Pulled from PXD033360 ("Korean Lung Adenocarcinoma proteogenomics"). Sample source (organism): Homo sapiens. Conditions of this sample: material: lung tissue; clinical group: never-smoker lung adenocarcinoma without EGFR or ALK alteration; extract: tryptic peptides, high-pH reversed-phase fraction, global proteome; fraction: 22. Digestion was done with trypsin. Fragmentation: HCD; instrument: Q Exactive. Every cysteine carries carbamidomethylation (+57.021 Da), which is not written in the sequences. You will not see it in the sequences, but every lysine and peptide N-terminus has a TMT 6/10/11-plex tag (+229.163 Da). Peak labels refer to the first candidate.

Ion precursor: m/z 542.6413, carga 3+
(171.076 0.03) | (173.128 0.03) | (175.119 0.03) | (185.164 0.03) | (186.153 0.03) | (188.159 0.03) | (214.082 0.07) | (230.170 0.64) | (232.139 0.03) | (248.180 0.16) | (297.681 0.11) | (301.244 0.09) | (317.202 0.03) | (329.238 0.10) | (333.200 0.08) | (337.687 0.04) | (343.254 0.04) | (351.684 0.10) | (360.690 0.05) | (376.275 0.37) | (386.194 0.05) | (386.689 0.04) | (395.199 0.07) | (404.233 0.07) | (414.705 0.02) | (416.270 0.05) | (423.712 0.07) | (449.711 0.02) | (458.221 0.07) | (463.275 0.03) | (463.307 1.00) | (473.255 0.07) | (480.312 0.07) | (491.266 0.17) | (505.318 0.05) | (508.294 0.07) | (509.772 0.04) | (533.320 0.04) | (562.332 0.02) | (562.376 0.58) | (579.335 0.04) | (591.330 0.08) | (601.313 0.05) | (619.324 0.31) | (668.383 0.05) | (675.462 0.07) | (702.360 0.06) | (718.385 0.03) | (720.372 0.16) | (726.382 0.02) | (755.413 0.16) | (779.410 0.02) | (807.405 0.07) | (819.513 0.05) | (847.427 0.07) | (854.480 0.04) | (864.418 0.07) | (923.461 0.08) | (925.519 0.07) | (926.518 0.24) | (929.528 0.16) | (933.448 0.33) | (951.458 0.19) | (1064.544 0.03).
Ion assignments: 376.275: y1 +K | 463.307: y2 +S | 562.376: y3 +V | 675.462: y4 +L | 819.513: y6 +GS | 317.202: b1 +S | 404.233: b2 +S | 491.266: b3 +S | 619.324: b4 +Q | 720.372: b5 +T | 807.405: b6 +S | 864.418: b7 +G | 951.458: b8 +S | 1064.544: b9 +L | 473.255: b3-H2O | 601.313: b4-H2O | 702.360: b5-H2O | 933.448: b8-H2O | 463.275: a3 | 591.330: a4 | 779.410: a6 | 923.461: a8 | 230.170: whole tag
Sequence: SSSQTSGSLVSK
P(correct): 99%
Other possibilities: -
Modified residues: only the fixed ones | Elemental formula: C62[13C]8H122N16[15N]2O25 | Calculated mass: 1624.9038 Da | Mass error: -1.0 ppm | Matched intensity: 64% | Bond coverage: 11 of 11 | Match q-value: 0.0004 | Protein match: CDKN2A-interacting protein (CDKN2AIP, Q9NXV6) | Location: 375-386 | Neutral mass: 1624.902 Da